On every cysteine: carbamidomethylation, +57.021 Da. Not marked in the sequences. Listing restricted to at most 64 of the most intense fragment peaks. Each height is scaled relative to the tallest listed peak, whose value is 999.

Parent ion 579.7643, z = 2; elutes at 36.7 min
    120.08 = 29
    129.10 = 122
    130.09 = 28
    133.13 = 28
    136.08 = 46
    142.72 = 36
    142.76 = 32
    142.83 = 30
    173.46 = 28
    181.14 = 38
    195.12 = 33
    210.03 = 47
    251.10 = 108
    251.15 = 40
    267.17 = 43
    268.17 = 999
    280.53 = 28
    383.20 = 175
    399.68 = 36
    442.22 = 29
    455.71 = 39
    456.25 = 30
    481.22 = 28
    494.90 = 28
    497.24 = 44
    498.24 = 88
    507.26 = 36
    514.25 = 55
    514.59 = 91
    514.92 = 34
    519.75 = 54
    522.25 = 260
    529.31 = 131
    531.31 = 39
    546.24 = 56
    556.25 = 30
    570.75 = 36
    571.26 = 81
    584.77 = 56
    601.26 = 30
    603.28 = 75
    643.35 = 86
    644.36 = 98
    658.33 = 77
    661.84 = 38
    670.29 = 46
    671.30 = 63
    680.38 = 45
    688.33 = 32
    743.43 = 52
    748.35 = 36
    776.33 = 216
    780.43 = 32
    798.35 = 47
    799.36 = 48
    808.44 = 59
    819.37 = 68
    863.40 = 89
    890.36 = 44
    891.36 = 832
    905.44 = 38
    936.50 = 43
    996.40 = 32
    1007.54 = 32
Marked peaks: 181.14 y1, 268.17 y2, 383.20 y3, 603.28 y5, 522.25 y8++, 556.25 b4, 776.33 b6, 891.36 b7, 251.15 y2-NH3, 863.40 y7-NH3, 251.10 a2, 571.26 precursor-NH3++, 498.24 int(YDR(+6)G), 136.08 immonium Y
First choice: DYDR(+6)GYDSR(+6)
Certainty: high, 98%
Modified residues: a heavy SILAC label on R4 and a heavy SILAC label on R9; Molecular formula: C35[13C]12H67N15O19; Monoisotopic mass: 1157.5140 Da; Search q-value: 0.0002; Protein: Eukaryotic translation initiation factor 4B (EIF4B, P23588); Order taken from the database: Y2-R4, G5-Y6

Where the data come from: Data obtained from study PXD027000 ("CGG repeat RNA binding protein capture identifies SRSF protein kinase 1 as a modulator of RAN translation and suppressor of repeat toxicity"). Sample origin: Homo sapiens. Digestion was done with trypsin. Instrument: Orbitrap Fusion; fragmentation: HCD.